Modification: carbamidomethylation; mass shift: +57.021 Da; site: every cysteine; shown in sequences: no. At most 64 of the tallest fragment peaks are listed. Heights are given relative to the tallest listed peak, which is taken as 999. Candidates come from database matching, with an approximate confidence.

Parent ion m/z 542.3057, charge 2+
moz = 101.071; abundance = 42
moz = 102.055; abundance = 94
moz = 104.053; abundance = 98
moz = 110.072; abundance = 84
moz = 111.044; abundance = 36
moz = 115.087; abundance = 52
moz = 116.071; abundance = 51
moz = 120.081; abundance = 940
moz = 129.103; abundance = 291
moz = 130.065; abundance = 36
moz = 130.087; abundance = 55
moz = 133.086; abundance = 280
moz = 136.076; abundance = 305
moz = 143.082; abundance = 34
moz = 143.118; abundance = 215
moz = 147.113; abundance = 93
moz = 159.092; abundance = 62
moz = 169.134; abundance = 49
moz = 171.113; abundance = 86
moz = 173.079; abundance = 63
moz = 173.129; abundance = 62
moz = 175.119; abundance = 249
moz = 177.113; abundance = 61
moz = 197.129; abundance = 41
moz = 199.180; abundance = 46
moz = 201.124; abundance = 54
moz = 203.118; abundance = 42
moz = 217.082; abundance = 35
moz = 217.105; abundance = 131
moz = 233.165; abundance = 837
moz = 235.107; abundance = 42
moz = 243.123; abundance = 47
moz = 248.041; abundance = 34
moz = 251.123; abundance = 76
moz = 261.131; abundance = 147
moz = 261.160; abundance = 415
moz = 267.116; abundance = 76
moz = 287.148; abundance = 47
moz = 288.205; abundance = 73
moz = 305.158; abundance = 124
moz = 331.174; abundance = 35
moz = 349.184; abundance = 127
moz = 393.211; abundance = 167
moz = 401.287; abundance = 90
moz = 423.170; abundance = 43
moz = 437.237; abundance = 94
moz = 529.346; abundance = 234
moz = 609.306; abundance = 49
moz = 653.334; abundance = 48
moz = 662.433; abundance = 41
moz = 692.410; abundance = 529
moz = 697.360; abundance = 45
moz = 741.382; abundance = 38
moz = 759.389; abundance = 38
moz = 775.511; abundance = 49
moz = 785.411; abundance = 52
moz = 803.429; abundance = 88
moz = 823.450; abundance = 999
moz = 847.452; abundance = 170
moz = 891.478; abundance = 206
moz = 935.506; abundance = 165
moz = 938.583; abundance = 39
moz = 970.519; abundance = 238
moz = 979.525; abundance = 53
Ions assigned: y1 175.119 | y2 288.205 | y3 401.287 | y4 529.346 | y5 692.410 | y6 823.450 | y7 970.519 | b2 261.160 | b7-H2O 891.478 | a2 233.165 | internal MYQ 423.170 | imm Q 101.071 | imm M 104.053 | imm F 120.081 | imm Y 136.076
Best hit: LFMYQLLR
Match probability: 0.99
Explained intensity: 57%; Backbone bonds with an ion: 7 of 7; Neutral mass: 1082.597 Da; Order not fixed by the main ion series: none

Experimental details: organism=Homo sapiens. Experimental condition: strain: HEK293T; medium: DMEM with 10% fetal calf serum and 2 mM glutamine; method: Q Exactive, HCD, label-free. For digestion, trypsin was used. Acquired with HCD fragmentation.